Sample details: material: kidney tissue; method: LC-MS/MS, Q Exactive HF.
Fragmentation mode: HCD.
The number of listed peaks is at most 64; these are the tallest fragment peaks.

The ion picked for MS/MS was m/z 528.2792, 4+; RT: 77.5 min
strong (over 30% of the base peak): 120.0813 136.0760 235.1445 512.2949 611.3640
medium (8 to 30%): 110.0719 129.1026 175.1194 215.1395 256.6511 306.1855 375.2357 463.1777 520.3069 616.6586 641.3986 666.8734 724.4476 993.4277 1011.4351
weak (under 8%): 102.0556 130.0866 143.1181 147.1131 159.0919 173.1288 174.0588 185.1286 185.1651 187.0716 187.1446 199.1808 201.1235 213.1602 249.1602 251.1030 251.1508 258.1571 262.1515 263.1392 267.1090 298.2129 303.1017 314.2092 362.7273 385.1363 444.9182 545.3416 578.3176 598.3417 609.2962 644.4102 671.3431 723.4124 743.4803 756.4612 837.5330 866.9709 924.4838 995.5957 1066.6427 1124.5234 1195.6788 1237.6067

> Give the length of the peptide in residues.
19 residues.

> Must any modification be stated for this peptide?
Negative.

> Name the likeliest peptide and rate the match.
{"VYDGTEIHEASAILVHLSR": "firm"}

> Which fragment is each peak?
102.0556,E immonium
110.0719,H immonium
136.0760,Y immonium
173.1288,int(LS-28)
175.1194,y1
185.1286,int(AI)
185.1651,int(LV-28)
201.1235,int(LS)
213.1602,int(LV)
235.1445,a2
251.1508,int(IH)
256.6511,y4(2+)
262.1515,y2
263.1392,b2
267.1090,int(HE)
298.2129,int(AIL)
306.1855,y5(2+)
362.7273,y6(2+)
375.2357,y3
444.9182,y12(3+)
512.2949,y4
578.3176,y16(3+)
598.3417,y11(2+)
611.3640,y5
616.6586,y17(3+)
666.8734,y12(2+)
723.4124,y13(2+)
724.4476,y6
837.5330,y7
866.9709,y16(2+)
924.4838,y17(2+)
995.5957,y9
1066.6427,y10
1195.6788,y11

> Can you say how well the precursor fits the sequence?
The theoretical m/z is 528.2786, which gives an error of +1.1 ppm.